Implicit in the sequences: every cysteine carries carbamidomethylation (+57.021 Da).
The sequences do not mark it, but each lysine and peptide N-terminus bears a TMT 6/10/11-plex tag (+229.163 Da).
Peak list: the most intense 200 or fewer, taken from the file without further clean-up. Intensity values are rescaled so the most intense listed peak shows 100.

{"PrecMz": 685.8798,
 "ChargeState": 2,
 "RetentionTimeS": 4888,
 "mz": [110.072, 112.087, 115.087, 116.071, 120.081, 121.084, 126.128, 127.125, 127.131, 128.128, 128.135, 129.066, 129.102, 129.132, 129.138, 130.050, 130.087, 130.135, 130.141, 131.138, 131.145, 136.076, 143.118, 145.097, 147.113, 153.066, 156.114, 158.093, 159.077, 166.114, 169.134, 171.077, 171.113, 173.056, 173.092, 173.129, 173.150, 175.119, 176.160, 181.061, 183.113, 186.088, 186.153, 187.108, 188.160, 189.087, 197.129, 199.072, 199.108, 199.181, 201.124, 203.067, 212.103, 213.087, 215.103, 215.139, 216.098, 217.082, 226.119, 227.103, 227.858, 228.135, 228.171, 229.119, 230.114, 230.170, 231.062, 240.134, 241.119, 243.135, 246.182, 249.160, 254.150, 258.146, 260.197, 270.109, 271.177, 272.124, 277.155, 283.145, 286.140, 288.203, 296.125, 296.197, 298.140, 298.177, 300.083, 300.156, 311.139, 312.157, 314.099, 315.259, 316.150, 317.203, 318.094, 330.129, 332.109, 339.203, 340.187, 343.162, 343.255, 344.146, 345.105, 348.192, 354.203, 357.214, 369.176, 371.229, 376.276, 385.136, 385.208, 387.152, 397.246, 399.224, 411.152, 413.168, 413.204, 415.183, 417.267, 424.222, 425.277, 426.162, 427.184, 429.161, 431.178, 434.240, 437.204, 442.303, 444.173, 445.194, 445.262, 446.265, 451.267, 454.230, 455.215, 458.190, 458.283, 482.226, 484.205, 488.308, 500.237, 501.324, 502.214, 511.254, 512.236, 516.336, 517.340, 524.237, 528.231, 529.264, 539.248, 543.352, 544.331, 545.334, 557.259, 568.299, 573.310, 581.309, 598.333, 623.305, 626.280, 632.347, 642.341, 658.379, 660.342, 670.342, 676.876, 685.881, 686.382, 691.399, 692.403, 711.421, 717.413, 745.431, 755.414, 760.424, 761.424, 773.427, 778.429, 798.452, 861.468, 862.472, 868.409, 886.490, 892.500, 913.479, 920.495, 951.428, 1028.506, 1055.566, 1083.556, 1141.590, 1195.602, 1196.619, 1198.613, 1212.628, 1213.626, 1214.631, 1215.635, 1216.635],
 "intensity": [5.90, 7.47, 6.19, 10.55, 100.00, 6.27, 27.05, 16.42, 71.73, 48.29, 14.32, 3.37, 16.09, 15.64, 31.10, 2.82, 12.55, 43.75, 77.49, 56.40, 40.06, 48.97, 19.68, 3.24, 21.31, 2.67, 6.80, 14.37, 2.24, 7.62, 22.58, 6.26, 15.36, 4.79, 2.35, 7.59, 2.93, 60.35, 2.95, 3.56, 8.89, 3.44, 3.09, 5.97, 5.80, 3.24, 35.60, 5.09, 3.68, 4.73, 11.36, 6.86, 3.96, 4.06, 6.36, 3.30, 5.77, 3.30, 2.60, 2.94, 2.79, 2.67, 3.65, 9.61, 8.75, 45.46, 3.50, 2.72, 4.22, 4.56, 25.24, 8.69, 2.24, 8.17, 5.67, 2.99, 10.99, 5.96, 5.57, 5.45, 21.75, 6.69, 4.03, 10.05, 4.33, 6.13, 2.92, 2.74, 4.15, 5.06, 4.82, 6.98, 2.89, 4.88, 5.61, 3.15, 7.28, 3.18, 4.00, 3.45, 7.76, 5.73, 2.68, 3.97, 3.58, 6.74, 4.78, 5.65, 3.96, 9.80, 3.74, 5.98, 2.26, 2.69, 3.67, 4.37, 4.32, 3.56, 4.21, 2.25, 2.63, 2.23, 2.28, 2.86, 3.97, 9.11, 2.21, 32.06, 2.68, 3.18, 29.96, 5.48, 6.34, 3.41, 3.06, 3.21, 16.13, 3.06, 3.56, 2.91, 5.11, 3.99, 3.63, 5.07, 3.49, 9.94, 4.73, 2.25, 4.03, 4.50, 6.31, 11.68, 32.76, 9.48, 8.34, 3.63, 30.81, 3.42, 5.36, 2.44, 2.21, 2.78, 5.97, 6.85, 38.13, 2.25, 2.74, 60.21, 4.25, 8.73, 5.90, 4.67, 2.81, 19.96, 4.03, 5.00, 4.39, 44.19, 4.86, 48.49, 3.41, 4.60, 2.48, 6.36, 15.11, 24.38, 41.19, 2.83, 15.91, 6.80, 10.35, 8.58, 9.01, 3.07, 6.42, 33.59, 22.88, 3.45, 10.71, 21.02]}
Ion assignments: [(175.119, "y_1 +R"), (288.203, "y_2 +L"), (451.267, "y_3 +Y"), (598.333, "y_4 +F"), (711.421, "y_5 +L"), (798.452, "y_6 +S"), (913.479, "y_7 +D"), (1028.506, "y_8 +D"), (343.255, "b_1 +L"), (458.283, "b_2 +D"), (573.310, "b_3 +D"), (660.342, "b_4 +S"), (773.427, "b_5 +L"), (920.495, "b_6 +F"), (1083.556, "b_7 +Y"), (158.093, "y_1-NH3"), (271.177, "y_2-NH3"), (434.240, "y_3-NH3"), (581.309, "y_4-NH3"), (755.414, "b_5-H2O"), (315.259, "a_1"), (632.347, "a_4"), (745.431, "a_5"), (892.500, "a_6"), (1055.566, "a_7"), (676.876, "precursor-H2O++"), (685.881, "precursor++"), (173.129, "internal-SL-CO"), (183.113, "internal-SL-H2O"), (201.124, "internal-SL"), (203.067, "internal-DS"), (231.062, "internal-DD"), (249.160, "internal-YL-CO"), (277.155, "internal-YL"), (283.145, "internal-FY-CO"), (298.140, "internal-DSL-H2O"), (300.083, "internal-DDS-H2O"), (311.139, "internal-FY"), (316.150, "internal-DSL"), (318.094, "internal-DDS"), (348.192, "internal-SLF"), (424.222, "internal-LFY"), (431.178, "internal-DDSL"), (511.254, "internal-SLFY"), (112.087, "R-NH3 immonium"), (120.081, "F immonium"), (136.076, "Y immonium"), (230.170, "intact tag"), (126.128, "reporter ion"), (127.125, "reporter ion"), (127.131, "reporter ion"), (128.128, "reporter ion"), (128.135, "reporter ion"), (129.132, "reporter ion"), (129.138, "reporter ion"), (130.135, "reporter ion"), (130.141, "reporter ion"), (131.138, "reporter ion"), (131.145, "reporter ion"), (121.084, "F immonium isotope"), (686.382, "precursor++ isotope")]
Candidates:
  LDDSLFYLR: firm
PTMs: only the fixed ones | Monoisotopic mass: 1369.7445 Da | Error: +0.4 ppm | Matched intensity: 57% | Cleavages seen: 8 of 8 | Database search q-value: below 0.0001 | Protein: Large ribosomal subunit protein bL19m (mRpL19, Q9VHN6) | Location: 174-182 | Measured neutral mass: 1369.745 Da | Residues the ladder does not order: none

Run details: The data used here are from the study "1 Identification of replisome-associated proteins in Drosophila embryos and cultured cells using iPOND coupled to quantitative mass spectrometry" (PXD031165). The biological material was derived from Drosophila melanogaster. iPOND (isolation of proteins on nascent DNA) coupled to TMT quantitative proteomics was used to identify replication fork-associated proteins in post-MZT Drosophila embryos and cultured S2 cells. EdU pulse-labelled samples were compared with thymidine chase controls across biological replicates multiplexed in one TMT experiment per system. Sample details: extract: iPOND streptavidin pull-down of EdU-labelled nascent chromatin; multiplexed conditions: EdU pulse and thymidine chase replicates. Digestion: trypsin. Method used for fragmentation: HCD.